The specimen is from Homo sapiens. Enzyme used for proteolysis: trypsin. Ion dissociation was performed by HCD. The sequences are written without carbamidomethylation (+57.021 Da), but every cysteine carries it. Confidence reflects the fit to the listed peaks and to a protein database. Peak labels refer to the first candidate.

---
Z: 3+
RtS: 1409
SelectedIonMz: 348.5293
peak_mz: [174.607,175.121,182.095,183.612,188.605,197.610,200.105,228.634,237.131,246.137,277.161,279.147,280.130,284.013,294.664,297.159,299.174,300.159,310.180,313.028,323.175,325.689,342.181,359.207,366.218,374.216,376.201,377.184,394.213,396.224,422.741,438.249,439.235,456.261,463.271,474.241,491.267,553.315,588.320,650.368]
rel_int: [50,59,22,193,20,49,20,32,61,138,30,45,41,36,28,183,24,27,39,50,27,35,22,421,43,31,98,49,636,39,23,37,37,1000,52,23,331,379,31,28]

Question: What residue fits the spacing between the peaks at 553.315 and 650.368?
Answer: A residue mass of 97.053, that of proline (P), matches the observed gap of 97.053.

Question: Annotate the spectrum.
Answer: 456.26 (y4) | 394.21 (b4) | 359.21 (y3) | 553.32 (y5) | 491.27 (b5) | 297.16 (b3) | 376.20 (b4-H2O) | 175.12 (y1) | 463.27 (a5) | 377.18 (b4-NH3) | 279.15 (b3-H2O) | 366.22 (a4) | 280.13 (b3-NH3) | 439.24 (y4-NH3) | 438.25 (y4-H2O) | 325.69 (y6^2) | 228.63 (y4^2) | 588.32 (b6) | 374.22 (y7^2) | 277.16 (y5^2) | 650.37 (y6) | 474.24 (b5-NH3) | 422.74 (y8^2) | 182.10 (b2-H2O) | 342.18 (y3-NH3) | 200.11 (b2)

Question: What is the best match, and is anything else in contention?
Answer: QAPPPPPPSR
Est. probability: 0.99

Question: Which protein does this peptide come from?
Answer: Actin nucleation-promoting factor WASL (WASL, O00401), residues 275 to 284.

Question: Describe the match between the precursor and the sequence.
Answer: The calculated value is m/z 348.5259, and the resulting error is +9.7 ppm.

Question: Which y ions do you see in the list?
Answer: y1, y3, y4, y5, y6, y7 and y8.

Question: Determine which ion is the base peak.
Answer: m/z: 456.261 | Ion: y4 | Description: the last 4 residues (PPSR), charge 1+